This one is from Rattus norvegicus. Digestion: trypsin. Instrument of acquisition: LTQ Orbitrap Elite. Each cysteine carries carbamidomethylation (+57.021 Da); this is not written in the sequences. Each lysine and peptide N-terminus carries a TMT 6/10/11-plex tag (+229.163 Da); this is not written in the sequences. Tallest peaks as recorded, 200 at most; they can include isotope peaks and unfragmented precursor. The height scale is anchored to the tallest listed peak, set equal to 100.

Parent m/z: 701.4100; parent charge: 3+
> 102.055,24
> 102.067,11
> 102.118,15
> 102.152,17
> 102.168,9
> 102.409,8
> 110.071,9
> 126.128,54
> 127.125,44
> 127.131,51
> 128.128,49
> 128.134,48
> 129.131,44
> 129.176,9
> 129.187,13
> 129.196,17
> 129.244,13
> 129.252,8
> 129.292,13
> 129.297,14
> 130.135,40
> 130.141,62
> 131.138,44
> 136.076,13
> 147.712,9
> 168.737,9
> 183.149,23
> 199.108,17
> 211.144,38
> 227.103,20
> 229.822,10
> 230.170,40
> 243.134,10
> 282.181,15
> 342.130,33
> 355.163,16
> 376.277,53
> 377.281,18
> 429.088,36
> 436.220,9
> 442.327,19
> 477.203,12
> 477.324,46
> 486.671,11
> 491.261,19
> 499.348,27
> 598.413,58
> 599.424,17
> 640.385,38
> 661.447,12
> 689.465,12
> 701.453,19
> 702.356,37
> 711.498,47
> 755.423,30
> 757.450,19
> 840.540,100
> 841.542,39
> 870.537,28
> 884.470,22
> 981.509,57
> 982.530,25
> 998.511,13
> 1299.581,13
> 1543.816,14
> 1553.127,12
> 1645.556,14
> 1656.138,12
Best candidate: VIGVLEPLAPEDYTK
Est. probability: 0.99
Alternatives: none close
Formula: C92[13C]8H162N18[15N]2O28
Error: +0.2 ppm
Explained intensity: 71%
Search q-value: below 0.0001
Protein: Elongation factor G, mitochondrial (Gfm1, Q07803)
Residues: 552-566
Organism: Rattus norvegicus
Measured neutral mass: 2101.208 Da
Fragment matches: 102.06 is E immonium, 126.13 is reporter, 127.13 is reporter, 127.13 is reporter, 128.13 is reporter, 128.13 is reporter, 129.13 is reporter, 130.14 is reporter, 130.14 is reporter, 131.14 is reporter, 136.08 is Y immonium, 183.15 is PL-CO internal, 199.11 is EP-CO internal, 211.14 is PL internal, 227.10 is EP internal, 230.17 is whole tag, 243.13 is LE internal, 282.18 is PLA internal, 342.13 is PED internal, 376.28 is y1, 377.28 is y1 isotope, 442.33 is b2, 477.32 is y2, 491.26 is y6 2+, 499.35 is b3, 598.41 is b4, 640.39 is y3, 711.50 is b5, 755.42 is y4, 840.54 is b6, 841.54 is b6 isotope, 884.47 is y5, 981.51 is y6